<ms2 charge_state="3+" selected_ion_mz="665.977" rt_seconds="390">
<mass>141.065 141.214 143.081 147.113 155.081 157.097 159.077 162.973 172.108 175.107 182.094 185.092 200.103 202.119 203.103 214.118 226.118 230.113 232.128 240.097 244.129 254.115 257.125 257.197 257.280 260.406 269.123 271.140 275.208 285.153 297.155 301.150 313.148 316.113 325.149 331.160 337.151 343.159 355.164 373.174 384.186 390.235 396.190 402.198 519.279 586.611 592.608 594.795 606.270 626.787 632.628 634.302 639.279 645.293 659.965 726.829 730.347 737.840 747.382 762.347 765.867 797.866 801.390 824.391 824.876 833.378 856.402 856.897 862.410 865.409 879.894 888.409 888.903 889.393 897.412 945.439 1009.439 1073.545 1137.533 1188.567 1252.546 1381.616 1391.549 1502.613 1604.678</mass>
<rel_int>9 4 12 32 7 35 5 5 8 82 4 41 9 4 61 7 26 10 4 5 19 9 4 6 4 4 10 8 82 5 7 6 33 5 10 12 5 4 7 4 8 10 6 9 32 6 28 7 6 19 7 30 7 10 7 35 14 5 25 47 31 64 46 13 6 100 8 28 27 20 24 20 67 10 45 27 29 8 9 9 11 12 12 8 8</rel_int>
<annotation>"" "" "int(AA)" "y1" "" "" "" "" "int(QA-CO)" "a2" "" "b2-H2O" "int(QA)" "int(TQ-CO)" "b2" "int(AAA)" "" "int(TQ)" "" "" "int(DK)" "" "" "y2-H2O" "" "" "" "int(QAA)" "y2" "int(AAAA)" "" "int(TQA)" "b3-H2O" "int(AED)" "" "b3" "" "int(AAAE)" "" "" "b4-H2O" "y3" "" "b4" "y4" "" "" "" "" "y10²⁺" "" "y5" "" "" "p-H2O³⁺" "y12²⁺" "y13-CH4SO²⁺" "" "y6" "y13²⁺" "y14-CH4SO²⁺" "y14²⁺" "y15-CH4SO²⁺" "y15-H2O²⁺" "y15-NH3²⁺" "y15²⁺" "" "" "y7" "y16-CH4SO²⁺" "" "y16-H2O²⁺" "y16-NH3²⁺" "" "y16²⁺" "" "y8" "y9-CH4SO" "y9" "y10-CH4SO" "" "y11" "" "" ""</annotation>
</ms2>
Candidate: TTQAAAAEDKM[Oxidation]DIDEDKK 99%
Explained intensity: 76% | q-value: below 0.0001 | From protein: 26S proteasome regulatory subunit RPN2 (SMACR_08623, A0A8S8ZDR2) | Position in protein: 943-960 | Species: Sordaria macrospora | Order not shown by the fragments: none

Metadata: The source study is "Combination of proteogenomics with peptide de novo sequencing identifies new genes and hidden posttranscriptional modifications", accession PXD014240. organism=Sordaria macrospora. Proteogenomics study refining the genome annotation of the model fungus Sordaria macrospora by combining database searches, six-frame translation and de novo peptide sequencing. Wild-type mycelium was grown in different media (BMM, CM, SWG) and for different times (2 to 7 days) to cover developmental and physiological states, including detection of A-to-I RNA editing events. Sample conditions: strain: R19027 (wild type); genotype: wild type; genome: PRJNA391581; material: mycelium; time: 7 days; medium: BMM liquid medium; method: trypsin digestion, pH 8. Proteolysis was carried out with trypsin.